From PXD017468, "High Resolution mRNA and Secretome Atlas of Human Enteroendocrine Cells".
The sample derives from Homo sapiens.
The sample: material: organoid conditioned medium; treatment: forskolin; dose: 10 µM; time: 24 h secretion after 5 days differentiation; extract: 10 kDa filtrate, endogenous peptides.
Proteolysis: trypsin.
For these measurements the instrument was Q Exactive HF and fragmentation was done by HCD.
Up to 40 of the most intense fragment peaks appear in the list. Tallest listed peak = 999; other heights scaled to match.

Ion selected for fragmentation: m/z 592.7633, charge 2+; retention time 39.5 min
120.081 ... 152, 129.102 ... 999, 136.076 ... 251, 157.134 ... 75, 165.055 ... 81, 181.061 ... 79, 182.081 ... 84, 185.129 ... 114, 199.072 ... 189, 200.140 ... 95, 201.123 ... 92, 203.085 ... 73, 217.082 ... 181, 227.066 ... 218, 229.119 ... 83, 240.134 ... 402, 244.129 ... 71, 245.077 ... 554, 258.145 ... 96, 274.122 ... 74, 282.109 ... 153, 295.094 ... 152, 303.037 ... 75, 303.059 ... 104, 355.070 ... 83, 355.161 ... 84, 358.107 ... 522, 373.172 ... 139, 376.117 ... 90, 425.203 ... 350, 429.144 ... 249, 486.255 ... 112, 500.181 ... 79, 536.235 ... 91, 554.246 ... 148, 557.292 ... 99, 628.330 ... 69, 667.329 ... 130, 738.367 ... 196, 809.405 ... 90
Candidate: EDMAALEKDY - 99%
Chemical formula: C50H77N11O20S; Calculated mass: 1183.5067 Da; Precursor error: +4.5 ppm; Cleavages seen: 7 of 9; Neutral mass: 1183.512 Da; Specificity: one end was not made by the enzyme; Residues whose order the peaks leave open: E1-D2, K8-D9
Assigned peaks: imm. Y 136.076 | internal AL-CO 157.134 | y1 182.081 | internal AL 185.129 | internal MA 203.085 | a2 217.082 | b2-H2O 227.066 | internal EK-H2O 240.134 | internal KD 244.129 | b2 245.077 | internal EK 258.145 | internal MAA 274.122 | internal EKD-H2O 355.161 | b3-H2O 358.107 | internal EKD 373.172 | b3 376.117 | y3 425.203 | b4-H2O 429.144 | internal LEKD 486.255 | b5-H2O 500.181 | y4-H2O 536.235 | y4 554.246 | y5 667.329 | y6 738.367 | y7 809.405